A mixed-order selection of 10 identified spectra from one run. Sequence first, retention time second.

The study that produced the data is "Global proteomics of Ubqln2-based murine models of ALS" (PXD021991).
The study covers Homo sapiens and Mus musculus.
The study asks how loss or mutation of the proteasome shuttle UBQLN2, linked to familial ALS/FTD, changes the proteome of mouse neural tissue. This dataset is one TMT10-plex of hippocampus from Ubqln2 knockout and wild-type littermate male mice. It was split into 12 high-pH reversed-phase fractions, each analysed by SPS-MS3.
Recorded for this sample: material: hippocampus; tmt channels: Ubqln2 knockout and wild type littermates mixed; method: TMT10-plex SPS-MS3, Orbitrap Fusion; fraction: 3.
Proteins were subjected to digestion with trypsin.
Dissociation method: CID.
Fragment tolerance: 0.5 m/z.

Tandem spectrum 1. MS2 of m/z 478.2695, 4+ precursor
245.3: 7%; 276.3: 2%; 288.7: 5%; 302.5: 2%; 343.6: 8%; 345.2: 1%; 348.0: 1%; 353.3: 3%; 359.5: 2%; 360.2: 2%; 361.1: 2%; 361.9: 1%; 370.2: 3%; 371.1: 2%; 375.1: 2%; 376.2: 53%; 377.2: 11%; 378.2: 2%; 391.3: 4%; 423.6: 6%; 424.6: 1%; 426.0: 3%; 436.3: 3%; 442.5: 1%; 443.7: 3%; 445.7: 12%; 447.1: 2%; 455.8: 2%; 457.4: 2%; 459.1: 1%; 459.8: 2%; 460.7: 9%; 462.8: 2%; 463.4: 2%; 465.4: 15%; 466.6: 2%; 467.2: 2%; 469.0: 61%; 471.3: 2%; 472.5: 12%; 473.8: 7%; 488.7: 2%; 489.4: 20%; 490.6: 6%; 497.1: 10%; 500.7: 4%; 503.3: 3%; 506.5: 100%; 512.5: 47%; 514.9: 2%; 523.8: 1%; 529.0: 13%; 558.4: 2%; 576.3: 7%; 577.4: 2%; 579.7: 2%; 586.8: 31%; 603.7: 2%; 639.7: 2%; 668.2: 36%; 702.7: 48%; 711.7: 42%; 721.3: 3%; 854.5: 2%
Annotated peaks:
- 376.2: y1 +K(tmt)
- 489.4: y2 +L
- 245.3: y2++
- 576.3: y3 +S
- 288.7: y3++
- 370.2: y4++ +Y
- 423.6: b5++
- 472.5: b6++ +P
- 529.0: b7++ +I
- 586.8: b8++ +D
- 668.2: b9++ +Y
- 445.7: b9+++
- 711.7: b10++ +S
- 512.5: b11+++ +L
- 721.3: y4-H2O
- 377.2: y1 M+1
- 490.6: y2 M+1
- 577.4: y3 M+1
Assignment: (tmt)-HHVDQPIDYSLK(tmt)
How sure: confident
Not ruled out: n/a
Eluted at 68.0 min

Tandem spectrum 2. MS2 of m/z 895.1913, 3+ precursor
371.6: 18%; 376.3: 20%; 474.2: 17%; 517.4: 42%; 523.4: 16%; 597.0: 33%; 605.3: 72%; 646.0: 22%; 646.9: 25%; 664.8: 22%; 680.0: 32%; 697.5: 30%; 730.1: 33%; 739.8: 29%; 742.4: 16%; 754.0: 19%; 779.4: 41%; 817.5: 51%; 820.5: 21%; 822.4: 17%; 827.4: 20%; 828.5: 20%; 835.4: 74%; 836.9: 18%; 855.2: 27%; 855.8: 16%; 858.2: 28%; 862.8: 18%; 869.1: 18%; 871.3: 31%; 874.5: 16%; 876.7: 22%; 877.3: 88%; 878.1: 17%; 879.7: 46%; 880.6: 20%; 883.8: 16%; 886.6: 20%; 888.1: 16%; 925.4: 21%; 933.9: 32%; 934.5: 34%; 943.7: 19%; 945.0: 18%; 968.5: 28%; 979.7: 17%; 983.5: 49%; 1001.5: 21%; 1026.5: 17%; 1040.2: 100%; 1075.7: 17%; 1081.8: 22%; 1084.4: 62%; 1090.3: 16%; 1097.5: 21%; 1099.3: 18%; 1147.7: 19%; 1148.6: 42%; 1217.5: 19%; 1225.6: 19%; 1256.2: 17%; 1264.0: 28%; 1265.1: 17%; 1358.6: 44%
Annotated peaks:
- 376.3: y1 +K(tmt)
- 605.3: y4 +GAT
- 817.5: y6 +PD
- 1358.6: y9 +PSK(tmt)
- 680.0: y9++
- 730.1: y10++ +T
- 1084.4: y16++
- 517.4: b3 +(tmt)-SLS
- 742.4: b5 +PQ
- 968.5: b7 +LL
- 934.5: b13++
- 1040.2: b15++ +PD
Assignment: (tmt)-SLSPQLLQQTPSK(tmt)PDGATK(tmt)
How sure: confident
Not ruled out: n/a
Eluted at 115.1 min

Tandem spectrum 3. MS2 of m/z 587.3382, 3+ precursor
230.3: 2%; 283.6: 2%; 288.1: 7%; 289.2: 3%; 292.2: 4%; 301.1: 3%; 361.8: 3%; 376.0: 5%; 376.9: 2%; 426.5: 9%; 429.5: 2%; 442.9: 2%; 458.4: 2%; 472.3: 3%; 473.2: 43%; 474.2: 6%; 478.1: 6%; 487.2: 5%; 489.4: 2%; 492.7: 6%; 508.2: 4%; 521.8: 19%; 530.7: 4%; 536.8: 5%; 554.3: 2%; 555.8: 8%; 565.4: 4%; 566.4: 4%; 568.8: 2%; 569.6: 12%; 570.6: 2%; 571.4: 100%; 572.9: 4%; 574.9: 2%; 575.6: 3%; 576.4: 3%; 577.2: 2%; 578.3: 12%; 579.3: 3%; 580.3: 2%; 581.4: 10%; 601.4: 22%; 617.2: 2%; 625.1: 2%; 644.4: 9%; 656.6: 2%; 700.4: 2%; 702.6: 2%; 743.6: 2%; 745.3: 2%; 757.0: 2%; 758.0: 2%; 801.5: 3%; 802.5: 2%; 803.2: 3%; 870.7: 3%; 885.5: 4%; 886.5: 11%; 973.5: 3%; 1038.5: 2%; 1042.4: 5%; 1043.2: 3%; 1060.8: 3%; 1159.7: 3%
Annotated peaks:
- 473.2: y2 +PK(tmt)
- 601.4: y3 +Q
- 301.1: y3++
- 472.3: b2 +(tmt)-NQ
- 801.5: b5 +DIT
- 973.5: b7 +TA
- 487.2: b7++
- 1159.7: b9 +SV
- 644.4: b10++ +Q
- 578.3: y9-H2O++
- 571.4: b9-H2O++
- 521.8: b8-H2O++ or y8-H2O++
- 581.4: parent-H2O+++
- 474.2: y2 M+1
Assignment: (tmt)-NQDITTASVQPK(tmt)
How sure: confident
Not ruled out: n/a
Eluted at 61.3 min

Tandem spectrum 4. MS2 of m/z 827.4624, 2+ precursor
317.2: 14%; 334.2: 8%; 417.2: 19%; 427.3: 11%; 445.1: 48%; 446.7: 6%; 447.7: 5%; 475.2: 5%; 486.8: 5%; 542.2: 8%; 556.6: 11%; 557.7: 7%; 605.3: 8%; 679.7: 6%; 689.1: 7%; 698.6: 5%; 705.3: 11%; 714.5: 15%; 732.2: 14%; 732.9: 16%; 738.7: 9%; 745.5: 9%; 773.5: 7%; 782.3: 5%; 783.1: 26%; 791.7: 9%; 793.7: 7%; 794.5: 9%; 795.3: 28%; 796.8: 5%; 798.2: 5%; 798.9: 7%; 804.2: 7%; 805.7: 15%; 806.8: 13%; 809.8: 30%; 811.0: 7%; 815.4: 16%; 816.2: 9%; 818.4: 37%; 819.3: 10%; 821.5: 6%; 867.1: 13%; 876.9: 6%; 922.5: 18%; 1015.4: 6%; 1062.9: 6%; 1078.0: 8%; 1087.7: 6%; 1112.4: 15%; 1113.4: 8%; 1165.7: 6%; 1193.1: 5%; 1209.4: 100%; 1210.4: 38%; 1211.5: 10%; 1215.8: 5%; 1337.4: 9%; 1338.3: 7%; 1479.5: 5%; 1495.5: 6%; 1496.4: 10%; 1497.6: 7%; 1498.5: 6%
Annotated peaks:
- 732.2: y6
- 1015.4: y9 +PSV
- 1112.4: y10 +P
- 556.6: y10++
- 1209.4: y11 +P
- 605.3: y11++
- 1337.4: y12 +Q
- 317.2: b1 +(tmt)-S
- 445.1: b2 +Q
- 542.2: b3 +P
- 922.5: b7
- 1479.5: b12
- 417.2: a2
- 795.3: a6
- 818.4: parent-H2O++
- 1113.4: y10 M+1
- 1210.4: y11 M+1
- 1338.3: y12 M+1
Assignment: (tmt)-SQPPPSVPSPYIR
How sure: confident
Not ruled out: n/a
Eluted at 80.2 min

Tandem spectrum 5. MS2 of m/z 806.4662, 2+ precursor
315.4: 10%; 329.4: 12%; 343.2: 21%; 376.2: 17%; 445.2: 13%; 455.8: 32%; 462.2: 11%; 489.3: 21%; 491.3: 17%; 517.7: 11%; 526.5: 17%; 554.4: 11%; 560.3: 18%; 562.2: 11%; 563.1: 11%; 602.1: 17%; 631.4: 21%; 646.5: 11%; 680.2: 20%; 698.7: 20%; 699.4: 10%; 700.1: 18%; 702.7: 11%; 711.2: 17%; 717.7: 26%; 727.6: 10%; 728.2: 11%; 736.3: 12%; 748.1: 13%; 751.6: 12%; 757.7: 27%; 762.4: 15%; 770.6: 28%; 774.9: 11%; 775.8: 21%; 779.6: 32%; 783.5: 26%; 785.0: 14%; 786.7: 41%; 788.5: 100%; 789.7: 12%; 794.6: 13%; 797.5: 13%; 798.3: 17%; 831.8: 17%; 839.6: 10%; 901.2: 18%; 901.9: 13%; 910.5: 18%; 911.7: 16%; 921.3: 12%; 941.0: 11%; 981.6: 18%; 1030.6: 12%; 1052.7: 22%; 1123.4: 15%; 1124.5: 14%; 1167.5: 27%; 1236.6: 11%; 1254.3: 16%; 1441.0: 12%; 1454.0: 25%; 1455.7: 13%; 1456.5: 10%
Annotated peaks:
- 376.2: y1 +K(tmt)
- 489.3: y2 +L
- 560.3: y3 +A
- 631.4: y4 +A
- 1030.6: y8
- 1167.5: y9 +H
- 445.2: b3 +(tmt)-GAS
- 711.2: b5 +HE
- 910.5: b7 +QA
- 455.8: b7++
- 981.6: b8 +A
- 1123.4: b10 +AA
- 1236.6: b11 +L
- 797.5: parent-H2O++
Assignment: (tmt)-GASHEQAAAALK(tmt)
How sure: confident
Not ruled out: n/a
Eluted at 31.6 min

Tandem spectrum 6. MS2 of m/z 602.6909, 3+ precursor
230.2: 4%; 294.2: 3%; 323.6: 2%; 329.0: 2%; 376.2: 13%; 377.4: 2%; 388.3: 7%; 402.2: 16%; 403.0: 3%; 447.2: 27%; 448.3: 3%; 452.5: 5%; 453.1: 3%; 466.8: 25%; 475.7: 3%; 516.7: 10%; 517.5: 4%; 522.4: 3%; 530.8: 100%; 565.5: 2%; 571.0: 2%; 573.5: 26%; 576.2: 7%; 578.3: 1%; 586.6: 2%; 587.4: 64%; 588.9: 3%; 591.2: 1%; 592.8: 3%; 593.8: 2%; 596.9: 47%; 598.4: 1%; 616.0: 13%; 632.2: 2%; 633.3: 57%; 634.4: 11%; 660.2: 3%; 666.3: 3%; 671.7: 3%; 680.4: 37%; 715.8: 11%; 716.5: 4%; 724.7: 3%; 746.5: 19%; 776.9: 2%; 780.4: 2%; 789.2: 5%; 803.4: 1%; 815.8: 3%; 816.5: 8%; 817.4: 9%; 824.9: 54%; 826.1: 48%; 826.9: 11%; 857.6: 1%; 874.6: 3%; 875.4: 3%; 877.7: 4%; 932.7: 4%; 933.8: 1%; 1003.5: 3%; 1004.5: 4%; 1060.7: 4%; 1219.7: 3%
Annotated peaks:
- 376.2: y1 +K(tmt)
- 447.2: y2 +A
- 576.2: y3 +E
- 633.3: y4 +G
- 746.5: y5 +I
- 874.6: y6 +Q
- 1003.5: y7 +E
- 1219.7: y9 +SE
- 294.2: b1++ +(tmt)-K(tmt)
- 803.4: b3 +SE
- 402.2: b3++
- 466.8: b4++ +E
- 530.8: b5++ +Q
- 616.0: b7++ +IG
- 680.4: b8++ +E
- 715.8: b9++ +A
- 587.4: b1 or b6++
- 596.9: parent-H2O+++
- 377.4: y1 M+1
- 448.3: y2 M+1
- 634.4: y4 M+1
Assignment: (tmt)-K(tmt)SEEQIGEAK(tmt)
How sure: confident
Not ruled out: n/a
Eluted at 42.1 min

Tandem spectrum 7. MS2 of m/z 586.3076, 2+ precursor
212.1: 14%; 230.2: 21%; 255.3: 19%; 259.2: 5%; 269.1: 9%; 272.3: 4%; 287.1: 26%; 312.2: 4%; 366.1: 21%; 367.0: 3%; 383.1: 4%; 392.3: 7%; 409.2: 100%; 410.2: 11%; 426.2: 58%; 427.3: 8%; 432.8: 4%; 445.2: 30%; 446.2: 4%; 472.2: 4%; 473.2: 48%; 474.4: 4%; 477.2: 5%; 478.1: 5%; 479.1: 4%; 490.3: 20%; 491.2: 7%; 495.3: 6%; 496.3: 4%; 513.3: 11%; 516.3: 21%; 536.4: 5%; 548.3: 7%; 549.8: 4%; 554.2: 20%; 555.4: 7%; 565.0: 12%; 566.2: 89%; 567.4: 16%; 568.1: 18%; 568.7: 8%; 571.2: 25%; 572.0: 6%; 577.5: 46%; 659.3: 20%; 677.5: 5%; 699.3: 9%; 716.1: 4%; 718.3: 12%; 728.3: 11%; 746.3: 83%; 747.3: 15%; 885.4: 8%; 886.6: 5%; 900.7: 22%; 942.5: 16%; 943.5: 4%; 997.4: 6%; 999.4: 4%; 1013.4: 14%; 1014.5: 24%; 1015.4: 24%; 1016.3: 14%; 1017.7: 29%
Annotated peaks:
- 426.2: y4
- 513.3: y5 +S
- 699.3: y7 +DA
- 885.4: y8 +W
- 287.1: b1 +(tmt)-G
- 473.2: b2 +W
- 659.3: b4 +DA
- 746.3: b5 +S
- 997.4: b8 +PGP
- 312.2: y3-NH3
- 409.2: y4-NH3
- 495.3: y5-H2O
- 728.3: b5-H2O
- 259.2: a1
- 445.2: a2
- 718.3: a5
- 577.5: parent-H2O++
- 410.2: y4-NH3 M+1
- 427.3: y4 M+1
- 747.3: b5 M+1
Assignment: (tmt)-GWDASPGPR
How sure: confident
Not ruled out: n/a
Eluted at 35.1 min

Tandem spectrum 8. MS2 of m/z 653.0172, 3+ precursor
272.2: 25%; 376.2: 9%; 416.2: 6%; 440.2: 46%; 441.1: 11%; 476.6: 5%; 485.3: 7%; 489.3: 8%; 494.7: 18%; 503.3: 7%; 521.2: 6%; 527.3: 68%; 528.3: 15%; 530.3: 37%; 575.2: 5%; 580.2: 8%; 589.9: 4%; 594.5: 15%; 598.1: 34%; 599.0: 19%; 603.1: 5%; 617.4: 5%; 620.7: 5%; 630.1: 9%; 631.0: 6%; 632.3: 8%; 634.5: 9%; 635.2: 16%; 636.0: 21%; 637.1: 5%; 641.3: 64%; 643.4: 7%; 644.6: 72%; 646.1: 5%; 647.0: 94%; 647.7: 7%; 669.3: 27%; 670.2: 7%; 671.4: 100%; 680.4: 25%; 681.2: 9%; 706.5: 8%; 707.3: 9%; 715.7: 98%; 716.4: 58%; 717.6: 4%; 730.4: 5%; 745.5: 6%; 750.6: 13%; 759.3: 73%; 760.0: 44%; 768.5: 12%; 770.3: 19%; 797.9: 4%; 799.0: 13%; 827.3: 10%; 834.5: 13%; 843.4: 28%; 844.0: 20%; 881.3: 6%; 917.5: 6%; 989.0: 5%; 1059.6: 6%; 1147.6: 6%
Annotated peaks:
- 272.2: y2 +PR
- 440.2: y4 +PA
- 527.3: y5 +S
- 598.1: y6 +A
- 669.3: y7 +A
- 770.3: y8 +T
- 416.2: b2 +(tmt)-SV
- 503.3: b3 +S
- 917.5: b7
- 494.7: b8++ +A
- 1059.6: b9 +A
- 530.3: b9++
- 594.5: b10++ +Q
- 644.6: b11++ +T
- 680.4: b12++ +A
- 715.7: b13++ +A
- 759.3: b14++ +S
- 843.4: b16++ +PA
- 580.2: y6-H2O
- 636.0: b11-H2O++
- 671.4: b12-H2O++
- 799.0: b15-H2O++
- 834.5: b16-H2O++
- 647.0: parent-H2O+++
- 441.1: y4 M+1
- 528.3: y5 M+1
Assignment: (tmt)-SVSPPGYAAQTAASPAPR
How sure: confident
Not ruled out: n/a
Eluted at 65.4 min

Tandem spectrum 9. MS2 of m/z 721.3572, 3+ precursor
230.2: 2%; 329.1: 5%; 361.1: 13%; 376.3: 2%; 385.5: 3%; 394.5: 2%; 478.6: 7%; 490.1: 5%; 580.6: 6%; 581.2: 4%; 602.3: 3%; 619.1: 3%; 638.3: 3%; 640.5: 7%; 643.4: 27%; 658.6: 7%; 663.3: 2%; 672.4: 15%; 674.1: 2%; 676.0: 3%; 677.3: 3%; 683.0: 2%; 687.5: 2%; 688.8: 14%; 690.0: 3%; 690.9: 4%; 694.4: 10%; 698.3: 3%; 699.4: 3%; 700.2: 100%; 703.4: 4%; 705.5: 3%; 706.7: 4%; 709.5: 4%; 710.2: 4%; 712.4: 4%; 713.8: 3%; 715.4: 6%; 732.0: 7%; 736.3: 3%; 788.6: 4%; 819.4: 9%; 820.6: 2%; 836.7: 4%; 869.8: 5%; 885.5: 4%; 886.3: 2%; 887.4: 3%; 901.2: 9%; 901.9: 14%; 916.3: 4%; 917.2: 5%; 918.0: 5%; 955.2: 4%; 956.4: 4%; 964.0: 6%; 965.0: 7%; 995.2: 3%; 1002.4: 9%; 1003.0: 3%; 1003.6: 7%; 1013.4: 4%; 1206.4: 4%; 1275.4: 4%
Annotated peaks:
- 361.1: y2 +WR
- 490.1: y3 +E
- 619.1: y4 +E
- 819.4: y6 +VT
- 956.4: y7 +H
- 1013.4: y8 +G
- 1275.4: y10 +DF
- 638.3: y10++
- 329.1: b1 +(tmt)-V
- 887.4: b6
- 1002.4: b7 +D
- 1206.4: b9 +FG
- 672.4: b10++ +H
- 901.9: b14++
- 820.6: y6 M+1
Assignment: (tmt)-VPM(ox)NTVDFGHVTEEWR
How sure: confident
Not ruled out: n/a
Eluted at 118.9 min

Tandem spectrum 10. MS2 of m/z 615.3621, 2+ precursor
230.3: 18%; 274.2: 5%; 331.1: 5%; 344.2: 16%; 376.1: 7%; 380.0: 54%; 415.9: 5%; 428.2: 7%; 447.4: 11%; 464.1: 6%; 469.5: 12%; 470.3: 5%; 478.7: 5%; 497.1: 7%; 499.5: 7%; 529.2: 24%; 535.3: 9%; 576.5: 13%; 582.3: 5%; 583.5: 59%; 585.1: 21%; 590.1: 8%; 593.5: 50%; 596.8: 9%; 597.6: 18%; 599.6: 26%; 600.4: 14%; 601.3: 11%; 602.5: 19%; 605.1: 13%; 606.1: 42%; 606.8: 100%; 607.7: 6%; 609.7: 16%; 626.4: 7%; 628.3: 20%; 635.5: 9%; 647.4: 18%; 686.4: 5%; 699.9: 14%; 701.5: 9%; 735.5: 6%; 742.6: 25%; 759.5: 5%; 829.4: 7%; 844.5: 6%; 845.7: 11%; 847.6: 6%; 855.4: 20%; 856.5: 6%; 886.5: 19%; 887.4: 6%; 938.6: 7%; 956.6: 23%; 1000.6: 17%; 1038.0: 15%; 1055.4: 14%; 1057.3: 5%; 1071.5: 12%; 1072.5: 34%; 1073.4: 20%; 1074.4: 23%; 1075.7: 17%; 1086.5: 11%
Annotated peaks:
- 274.2: y2 +VR
- 602.5: y5 +NLT
- 701.5: y6 +V
- 829.4: y7 +Q
- 886.5: y8 +G
- 344.2: b1 +(tmt)-N
- 529.2: b3 +GQ
- 628.3: b4 +V
- 855.4: b6 +NL
- 956.6: b7 +T
- 938.6: b7-H2O
- 606.8: parent-H2O++
- 856.5: b6 M+1
- 887.4: y8 M+1
Assignment: (tmt)-NGQVNLTVR
How sure: confident
Not ruled out: n/a
Eluted at 43.0 min